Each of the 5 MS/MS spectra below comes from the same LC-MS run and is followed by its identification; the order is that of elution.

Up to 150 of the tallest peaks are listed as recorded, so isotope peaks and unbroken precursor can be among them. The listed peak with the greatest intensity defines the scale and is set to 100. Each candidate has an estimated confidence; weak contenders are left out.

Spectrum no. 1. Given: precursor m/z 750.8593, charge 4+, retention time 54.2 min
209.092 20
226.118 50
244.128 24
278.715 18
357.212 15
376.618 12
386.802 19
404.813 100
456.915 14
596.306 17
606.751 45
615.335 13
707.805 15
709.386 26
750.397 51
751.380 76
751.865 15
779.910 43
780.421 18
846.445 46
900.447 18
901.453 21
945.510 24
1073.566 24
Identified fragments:
y5+ 596.306
y6+ 709.386
y7+ 846.445
y8+ 945.510
y9+ 1073.566
y11++ 615.335
y14++ 779.910
b2+ 244.128
b3+ 357.212
b10++ 606.751
b2-H2O+ 226.118
Leading candidate: DKIEETHEDDMVTIDGVQVHLSTFNK
Reliability: 90%
Calculated mass: 2999.4182 Da; Precursor mass error: -3.4 ppm; Explained intensity: 45%; Backbone bonds with an ion: 10 of 25; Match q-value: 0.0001; Protein match: Proteasome-interacting protein CIC1 (CIC1, P38779)

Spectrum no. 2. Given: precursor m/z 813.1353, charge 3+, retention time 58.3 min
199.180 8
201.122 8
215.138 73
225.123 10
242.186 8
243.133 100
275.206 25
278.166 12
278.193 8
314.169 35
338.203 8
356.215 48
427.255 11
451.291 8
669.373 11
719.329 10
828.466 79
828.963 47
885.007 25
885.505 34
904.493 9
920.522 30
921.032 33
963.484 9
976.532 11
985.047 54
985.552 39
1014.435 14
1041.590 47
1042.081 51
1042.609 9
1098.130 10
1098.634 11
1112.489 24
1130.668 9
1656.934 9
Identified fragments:
y2+ 275.206
y10+ 1130.668
y15++ 828.466
y16++ 885.007
y17++ 920.522
y18++ 985.047
y19++ 1041.590
y20++ 1098.130
b2+ 243.133
b3+ 356.215
b6+ 669.373
y5-NH3++ 278.193
b2-H2O+ 225.123
b3-H2O+ 338.203
b4-H2O+ 451.291
b9-NH3+ 976.532
a2+ 215.138
internal-IS 201.122
internal-LK 242.186
internal-IEA 314.169
internal-IIEA 427.255
y15++ iso1 828.963
y16++ iso1 885.505
y17++ iso1 921.032
y18++ iso1 985.552
y20++ iso1 1098.634
Leading candidate: ELIIEALPNGEKTEQISALLKK
Reliability: 90%
Calculated mass: 2436.3839 Da; Precursor mass error: +0.1 ppm; Explained intensity: 83%; Backbone bonds with an ion: 8 of 21; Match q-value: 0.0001; Protein match: N-terminal acetyltransferase B complex subunit MDM20 (MDM20, Q12387)

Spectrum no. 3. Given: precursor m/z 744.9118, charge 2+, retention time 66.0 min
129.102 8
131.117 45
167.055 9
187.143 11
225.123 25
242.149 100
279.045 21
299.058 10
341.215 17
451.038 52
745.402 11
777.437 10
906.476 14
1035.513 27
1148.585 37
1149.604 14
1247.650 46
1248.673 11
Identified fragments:
y7+ 777.437
y8+ 906.476
y9+ 1035.513
y10+ 1148.585
y11+ 1247.650
b2+ 242.149
b3+ 341.215
y1-H2O+ 129.102
b2-NH3+ 225.123
Leading candidate: LQVLEETIESLSK
Reliability: 90%
Calculated mass: 1487.8083 Da; Precursor mass error: +0.5 ppm; Explained intensity: 61%; Backbone bonds with an ion: 5 of 12; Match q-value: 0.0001; Protein match: AP-1-like transcription factor YAP5 (YAP5, P40574)

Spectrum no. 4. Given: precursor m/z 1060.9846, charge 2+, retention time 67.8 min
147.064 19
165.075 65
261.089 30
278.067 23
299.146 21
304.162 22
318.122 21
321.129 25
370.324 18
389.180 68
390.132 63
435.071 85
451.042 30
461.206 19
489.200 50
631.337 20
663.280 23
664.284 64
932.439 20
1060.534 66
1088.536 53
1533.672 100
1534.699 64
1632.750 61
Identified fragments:
y2+ 304.162
y5+ 631.337
y7+ 932.439
y9+ 1088.536
y13+ 1533.672
y14+ 1632.750
b2+ 261.089
b3+ 390.132
b4+ 489.200
a4+ 461.206
Leading candidate: MEEVVSNDEGVWDLVDER
Reliability: 90%
Calculated mass: 2119.9368 Da; Precursor mass error: +8.4 ppm; Explained intensity: 43%; Backbone bonds with an ion: 8 of 17; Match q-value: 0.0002; Protein match: Pre-mRNA-splicing factor 8 (PRP8, P33334)

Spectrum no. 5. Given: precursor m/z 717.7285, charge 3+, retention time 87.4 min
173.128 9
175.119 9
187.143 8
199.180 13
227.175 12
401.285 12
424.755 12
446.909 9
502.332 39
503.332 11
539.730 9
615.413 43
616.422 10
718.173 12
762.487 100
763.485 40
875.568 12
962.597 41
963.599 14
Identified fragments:
y1+ 175.119
y3+ 401.285
y4+ 502.332
y5+ 615.413
y6+ 762.487
y7+ 875.568
y8+ 962.597
b2+ 227.175
a2+ 199.180
y4+ iso1 503.332
y5+ iso1 616.422
y6+ iso1 763.485
y8+ iso1 963.599
Leading candidate: ILEYANLNEESIFLTLIR
Reliability: 90%
Calculated mass: 2150.1623 Da; Precursor mass error: +0.6 ppm; Explained intensity: 86%; Backbone bonds with an ion: 8 of 17; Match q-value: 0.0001; Protein match: N-terminal acetyltransferase B complex subunit MDM20 (MDM20, Q12387)

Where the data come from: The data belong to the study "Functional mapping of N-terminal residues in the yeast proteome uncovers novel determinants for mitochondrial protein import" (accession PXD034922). Sample source (organism): Saccharomyces cerevisiae. The study tests whether N-terminal acetyltransferases NatA, NatB and NatC bind translating ribosomes that make specific sets of proteins, especially mitochondrial precursors for NatC. Protein A-tagged catalytic subunits (Ard1p, Nat3p, Mak3p) were immunoprecipitated by selective translating ribosome affinity purification, with an untagged strain as control. Co-purified proteins were identified by label-free LC-MS/MS in two independent experiments. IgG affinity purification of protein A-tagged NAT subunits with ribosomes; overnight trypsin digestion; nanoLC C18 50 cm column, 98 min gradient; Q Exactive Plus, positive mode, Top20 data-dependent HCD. The sample: strain: BY4741; material: cells; genotype: NAT3-protein A tagged; treatment: bait Nat3p (NatB); extract: IgG affinity purification of translating ribosomes (sel-TRAP). The proteins had been digested by trypsin. The experiment used HCD for fragmentation.